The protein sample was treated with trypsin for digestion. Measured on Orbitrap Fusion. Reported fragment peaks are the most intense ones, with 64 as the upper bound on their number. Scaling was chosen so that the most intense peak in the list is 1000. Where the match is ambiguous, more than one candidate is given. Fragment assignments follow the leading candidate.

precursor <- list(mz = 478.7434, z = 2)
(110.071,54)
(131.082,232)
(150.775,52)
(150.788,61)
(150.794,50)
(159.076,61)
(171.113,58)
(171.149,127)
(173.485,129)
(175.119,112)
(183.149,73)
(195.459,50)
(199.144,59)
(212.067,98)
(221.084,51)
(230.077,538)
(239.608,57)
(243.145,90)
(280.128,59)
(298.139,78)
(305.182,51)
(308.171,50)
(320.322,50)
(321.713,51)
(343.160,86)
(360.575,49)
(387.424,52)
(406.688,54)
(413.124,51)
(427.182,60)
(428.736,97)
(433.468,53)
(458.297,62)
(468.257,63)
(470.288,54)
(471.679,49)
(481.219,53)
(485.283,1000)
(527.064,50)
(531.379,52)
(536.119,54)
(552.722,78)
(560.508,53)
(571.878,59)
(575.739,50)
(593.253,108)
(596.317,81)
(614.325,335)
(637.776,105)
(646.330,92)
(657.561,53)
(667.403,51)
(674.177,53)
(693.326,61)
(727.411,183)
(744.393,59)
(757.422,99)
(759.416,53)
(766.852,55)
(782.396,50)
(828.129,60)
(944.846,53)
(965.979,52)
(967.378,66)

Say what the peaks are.
y1 +R 175.119
y5 485.283
y5^2 243.145
y6 +E 614.325
y7 +I 727.411
b2 +DN 230.077
b3 +I 343.160
y5-NH3 468.257
y6-H2O 596.317
b2-H2O 212.067
b7-H2O 693.326
int(EPA-H2O) 280.128
int(EPA) 298.139

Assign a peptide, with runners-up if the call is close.
1. DNIEPAAAR (near certain, 99%)

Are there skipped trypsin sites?
There are none.

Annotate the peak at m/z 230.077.
Peak m/z 230.077 -> b2: the first 2 residues (DN), charge 1+.

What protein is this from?
Malic enzyme (CHLRE_14g629700v5, A0A2K3CYK2), residues 345 to 353.